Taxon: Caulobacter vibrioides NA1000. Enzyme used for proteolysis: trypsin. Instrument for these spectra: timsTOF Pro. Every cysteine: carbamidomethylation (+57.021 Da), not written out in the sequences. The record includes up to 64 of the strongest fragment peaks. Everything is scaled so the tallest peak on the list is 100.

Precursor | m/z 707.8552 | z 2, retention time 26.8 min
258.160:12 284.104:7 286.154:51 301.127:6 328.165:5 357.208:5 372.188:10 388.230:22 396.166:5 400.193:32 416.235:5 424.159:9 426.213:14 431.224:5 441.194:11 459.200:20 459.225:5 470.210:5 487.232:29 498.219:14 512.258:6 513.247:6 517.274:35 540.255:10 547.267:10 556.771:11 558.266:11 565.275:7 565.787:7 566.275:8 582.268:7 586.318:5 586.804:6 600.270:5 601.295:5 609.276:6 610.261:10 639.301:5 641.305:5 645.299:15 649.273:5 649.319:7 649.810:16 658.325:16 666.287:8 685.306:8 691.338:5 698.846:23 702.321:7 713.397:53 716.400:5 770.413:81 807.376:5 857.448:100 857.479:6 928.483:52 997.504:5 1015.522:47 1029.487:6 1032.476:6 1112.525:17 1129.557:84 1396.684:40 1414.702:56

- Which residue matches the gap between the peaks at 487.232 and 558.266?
  The separation is 71.034, consistent with alanine (A) at residue mass 71.037.

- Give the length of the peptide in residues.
  Its length is 13 residues.

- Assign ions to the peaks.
  y3 (388.230), y4 (517.274), y6 (713.397), y7 (770.413), y8 (857.448), y9 (928.483), y10 (1015.522), y11 (1129.557), y11^2 (565.275), y12^2 (658.325), b2 (286.154), b3 (400.193), b4 (487.232), b5 (558.266), b6 (645.299), b7 (702.321), y10-H2O (997.504), y11-NH3 (1112.525), y11-NH3^2 (556.771), y12-H2O^2 (649.319), y12-NH3^2 (649.810), b4-NH3 (470.210), b5-H2O (540.255), a2 (258.160), precursor-H2O^2 (698.846), precursor (1414.702), int. WN (301.127), int. WNSA (459.200)

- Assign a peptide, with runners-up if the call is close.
  VWNSASGPVENVR
Estimated probability: 99%

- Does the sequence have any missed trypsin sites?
  None were missed.